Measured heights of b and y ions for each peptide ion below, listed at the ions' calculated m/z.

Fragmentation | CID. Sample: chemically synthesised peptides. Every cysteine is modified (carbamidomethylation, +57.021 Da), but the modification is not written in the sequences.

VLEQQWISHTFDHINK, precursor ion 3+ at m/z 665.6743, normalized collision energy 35
213.160/43 b2
256.153/3 y4^2+
261.156/16 y2
342.202/17 b3
374.240/6 y3
387.201/3 y6^2+
437.725/5 y7^2+
470.261/11 b4
506.254/21 y8^2+
511.299/52 y4
549.770/50 y9^2+
561.291/8 b9^2+
598.320/34 b5
606.312/78 y10^2+
626.326/34 y5
685.349/7 b11^2+
699.352/108 y11^2+
763.381/95 y12^2+
773.394/17 y6
784.399/20 b6
811.392/19 b13^2+
827.410/186 y13^2+
867.934/24 b14^2+
874.442/71 y7
891.932/999 y14^2+
897.483/15 b7
924.955/27 b15^2+
948.474/143 y15^2+
984.515/8 b8
1011.501/4 y8
1098.533/12 y9
1121.574/1 b9
1211.617/2 y10
1222.621/1 b10
1369.690/1 b11
1484.717/1 b12
1525.755/1 y12

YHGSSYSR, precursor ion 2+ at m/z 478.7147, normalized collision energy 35
175.119/35 y1
223.095/3 b4^2+
262.151/17 y2
300.143/8 y5^2+
301.130/705 b2
348.143/10 b6^2+
358.151/56 b3
397.183/383 y7^2+
425.214/71 y3
445.183/43 b4
512.246/34 y4
532.215/8 b5
599.278/80 y5
656.300/999 y6
695.278/22 b6
782.310/36 b7
793.359/11 y7

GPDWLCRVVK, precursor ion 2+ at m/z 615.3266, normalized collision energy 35
246.181/70 y2
270.108/110 b3
331.194/3 y5^2+
345.250/25 y3
443.205/37 b7^2+
456.188/79 b4
480.776/999 y7^2+
492.740/351 b8^2+
501.351/105 y4
538.289/186 y8^2+
542.274/190 b9^2+
569.272/141 b5
586.816/105 y9^2+
661.381/347 y5
729.302/21 b6
774.465/322 y6
885.404/88 b7
960.545/153 y7
984.472/344 b8
1075.572/60 y8
1083.540/659 b9
1172.625/1 y9

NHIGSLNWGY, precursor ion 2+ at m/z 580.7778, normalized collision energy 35
239.103/9 y2
311.669/2 b6^2+
368.690/8 b7^2+
425.182/375 y3
509.247/74 b5
523.756/6 y9^2+
539.225/141 y4
622.331/219 b6
652.309/50 y5
736.374/735 b7
739.341/27 y6
796.362/48 y7
909.446/65 y8
922.453/999 b8
979.474/479 b9
1046.505/2 y9

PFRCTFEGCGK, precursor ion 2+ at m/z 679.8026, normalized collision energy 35
204.134/70 y2
245.128/18 b2
349.152/5 y6^2+
364.165/134 y3
401.230/108 b3
405.192/12 b6^2+
421.186/638 y4
469.713/55 b7^2+
498.224/44 b8^2+
550.229/162 y5
557.742/99 y9^2+
561.260/62 b4
578.239/59 b9^2+
606.750/77 b10^2+
631.276/191 y10^2+
662.308/248 b5
697.297/117 y6
798.345/64 y7
809.376/278 b6
938.419/999 b7
958.376/143 y8
995.440/269 b8
1114.477/50 y9
1155.471/135 b9
1212.492/181 b10
1261.545/18 y10

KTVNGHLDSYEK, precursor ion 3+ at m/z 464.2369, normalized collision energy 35
138.581/1 y2^2+
147.113/28 y1
165.113/1 b3^2+
220.113/1 y3^2+
222.134/3 b4^2+
230.150/13 b2
276.155/10 y2
319.174/101 b6^2+
321.142/1 y5^2+
329.218/8 b3
375.716/43 b7^2+
377.685/37 y6^2+
433.230/92 b8^2+
439.219/100 y3
443.261/164 b4
446.214/143 y7^2+
474.725/21 y8^2+
476.746/11 b9^2+
500.283/21 b5
526.251/117 y4
531.746/124 y9^2+
558.278/48 b10^2+
581.280/259 y10^2+
622.799/196 b11^2+
631.804/999 y11^2+
637.342/280 b6
641.278/167 y5
750.426/4 b7
754.362/152 y6
865.453/5 b8
891.421/10 y7
948.442/15 y8
952.485/3 b9
1062.485/23 y9
1115.548/1 b10